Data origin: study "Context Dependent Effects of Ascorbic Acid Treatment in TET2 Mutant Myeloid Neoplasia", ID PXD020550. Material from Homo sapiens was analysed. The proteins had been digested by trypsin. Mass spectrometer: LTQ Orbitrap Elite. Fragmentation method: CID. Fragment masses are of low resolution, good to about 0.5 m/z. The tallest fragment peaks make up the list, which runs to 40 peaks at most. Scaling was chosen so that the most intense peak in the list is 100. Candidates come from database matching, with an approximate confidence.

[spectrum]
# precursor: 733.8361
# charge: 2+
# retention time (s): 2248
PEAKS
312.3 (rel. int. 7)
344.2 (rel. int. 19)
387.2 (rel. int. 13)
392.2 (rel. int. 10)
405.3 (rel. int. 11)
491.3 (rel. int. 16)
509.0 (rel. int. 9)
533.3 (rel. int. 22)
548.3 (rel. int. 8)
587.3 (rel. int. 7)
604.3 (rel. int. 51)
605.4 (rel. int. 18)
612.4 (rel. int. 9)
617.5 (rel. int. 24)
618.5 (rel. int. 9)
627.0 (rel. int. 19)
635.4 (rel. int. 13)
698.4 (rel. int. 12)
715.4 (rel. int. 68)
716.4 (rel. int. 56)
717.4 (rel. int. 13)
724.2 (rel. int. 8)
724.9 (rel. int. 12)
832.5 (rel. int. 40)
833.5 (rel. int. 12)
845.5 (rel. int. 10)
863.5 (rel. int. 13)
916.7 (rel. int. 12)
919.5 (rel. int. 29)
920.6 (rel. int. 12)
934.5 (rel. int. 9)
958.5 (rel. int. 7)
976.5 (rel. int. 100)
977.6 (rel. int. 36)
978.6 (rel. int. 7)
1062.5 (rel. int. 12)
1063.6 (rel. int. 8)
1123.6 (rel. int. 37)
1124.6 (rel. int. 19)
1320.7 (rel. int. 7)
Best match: VDEFGSVEAQEEK
Confidence: almost certain
Mods: none
Theoretical neutral mass: 1465.6573 Da
Precursor mass error: +0.3 ppm
Explained intensity: 78%
Cleavages seen: 9 of 12
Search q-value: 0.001
Observed mass: 1465.658 Da
Cleavage: one end was not made by the enzyme
Residues whose order the peaks leave open: V1-D2, V7-E8
Peaks accounted for: 405.3: y3 | 533.3: y4 | 604.3: y5 | 832.5: y7 | 919.5: y8 | 976.5: y9 | 1123.6: y10 | 627.0: y11^2 | 344.2: b3 | 491.3: b4 | 548.3: b5 | 635.4: b6 | 863.5: b8 | 934.5: b9 | 1062.5: b10 | 1320.7: b12 | 387.2: y3-H2O | 587.3: y5-NH3 | 715.4: y6-H2O | 958.5: y9-H2O | 845.5: b8-H2O | 724.9: p-H2O^2 | 605.4: y5 iso1 | 833.5: y7 iso1 | 920.6: y8 iso1 | 977.6: y9 iso1 | 1063.6: b10 iso1 | 1124.6: y10 iso1